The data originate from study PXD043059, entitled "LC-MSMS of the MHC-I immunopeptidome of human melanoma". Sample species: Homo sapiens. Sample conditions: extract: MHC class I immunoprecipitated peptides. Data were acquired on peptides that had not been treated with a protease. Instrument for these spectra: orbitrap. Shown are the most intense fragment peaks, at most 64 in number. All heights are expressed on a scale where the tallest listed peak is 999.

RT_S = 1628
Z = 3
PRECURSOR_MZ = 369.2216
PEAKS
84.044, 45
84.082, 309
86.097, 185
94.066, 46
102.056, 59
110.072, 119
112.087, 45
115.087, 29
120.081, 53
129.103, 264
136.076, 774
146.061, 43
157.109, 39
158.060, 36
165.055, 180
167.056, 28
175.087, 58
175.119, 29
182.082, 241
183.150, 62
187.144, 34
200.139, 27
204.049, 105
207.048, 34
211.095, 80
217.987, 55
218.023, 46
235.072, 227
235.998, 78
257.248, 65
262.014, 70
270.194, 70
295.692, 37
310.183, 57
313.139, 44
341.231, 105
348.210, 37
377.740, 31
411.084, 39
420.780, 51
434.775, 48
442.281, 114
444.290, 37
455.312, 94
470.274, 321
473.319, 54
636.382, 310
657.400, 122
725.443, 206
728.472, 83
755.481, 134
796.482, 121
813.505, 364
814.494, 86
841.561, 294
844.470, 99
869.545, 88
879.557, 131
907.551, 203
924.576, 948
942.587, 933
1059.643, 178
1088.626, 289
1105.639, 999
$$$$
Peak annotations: 182.08 y1 +Y, 636.38 y5, 270.19 b2 +RI, 341.23 b3 +A, 470.27 b4 +E, 725.44 b6 +VR, 796.48 b7 +A, 924.58 b8 +K, 310.18 y5-NH3^2, 907.55 b8-NH3, 442.28 a4, 455.31 internal-VRAK, 84.04 imm(E-H2O), 84.08 imm(K-NH3), 86.10 imm(L/I), 102.06 imm(E), 112.09 imm(R-NH3), 136.08 imm(Y)
Possible peptides:
1. RIAEVRAKY: 99%
Chemical formula: C49H84N16O13; Bond coverage: 6 of 8; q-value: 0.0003; Source protein: Kinesin-like protein KIF26B (KIF26B, Q2KJY2); Location: 2027-2035; Taxon: Homo sapiens; Measured neutral mass: 1104.643 Da